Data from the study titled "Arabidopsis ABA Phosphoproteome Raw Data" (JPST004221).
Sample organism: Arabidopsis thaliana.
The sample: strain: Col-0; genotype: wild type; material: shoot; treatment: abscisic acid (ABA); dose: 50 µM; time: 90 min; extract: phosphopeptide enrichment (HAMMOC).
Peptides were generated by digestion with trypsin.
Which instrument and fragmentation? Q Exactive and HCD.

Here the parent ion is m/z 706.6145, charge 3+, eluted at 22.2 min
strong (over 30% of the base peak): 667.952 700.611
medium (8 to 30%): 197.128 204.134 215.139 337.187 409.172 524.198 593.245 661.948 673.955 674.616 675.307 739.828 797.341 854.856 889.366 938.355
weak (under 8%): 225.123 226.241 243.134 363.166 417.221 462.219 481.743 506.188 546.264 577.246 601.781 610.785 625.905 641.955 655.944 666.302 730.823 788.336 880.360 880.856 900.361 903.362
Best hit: EIS(ph)DDEEEEEKKDEEGK - 0.99
Elemental formula: C81H129N20O44P; Calculated mass: 2116.8209 Da; Intensity explained: 52%; Cleavages seen: 12 of 16; Stretches of unproven order: E1-I2, G16-K17
Interpreted peaks:
204.134 → y2
462.219 → y4
577.246 → y5
417.221 → y7^2+
481.743 → y8^2+
546.264 → y9^2+
610.785 → y10^2+
675.307 → y11^2+
739.828 → y12^2+
797.341 → y13^2+
854.856 → y14^2+
938.355 → y15^2+
625.905 → y15^3+
243.134 → b2
601.781 → y10-H2O^2+
666.302 → y11-H2O^2+
730.823 → y12-H2O^2+
788.336 → y13-H2O^2+
889.366 → y15-H3PO4^2+
225.123 → b2-H2O
215.139 → a2
673.955 → precursor-H3PO4^3+
700.611 → precursor-H2O^3+